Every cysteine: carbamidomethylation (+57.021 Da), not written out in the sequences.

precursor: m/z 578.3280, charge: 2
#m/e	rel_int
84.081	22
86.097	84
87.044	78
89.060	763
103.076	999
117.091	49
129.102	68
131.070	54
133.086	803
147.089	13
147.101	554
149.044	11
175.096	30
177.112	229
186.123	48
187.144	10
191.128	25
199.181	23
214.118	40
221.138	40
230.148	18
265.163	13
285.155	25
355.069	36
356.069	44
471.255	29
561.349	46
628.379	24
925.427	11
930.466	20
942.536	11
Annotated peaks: [(628.379, "y6"), (942.536, "y9 +NSI"), (214.118, "b2 +NV"), (186.123, "a2"), (86.097, "L/I immonium")]
Proposed peptide: NVNSIALATPR
Conf.: low, 60%

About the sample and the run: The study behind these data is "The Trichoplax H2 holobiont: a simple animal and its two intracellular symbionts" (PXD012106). The analysed material came from Trichoplax sp. H2. Conditions of this sample: material: whole animals. Digestion protease: trypsin. These are HCD spectra acquired on Q Exactive.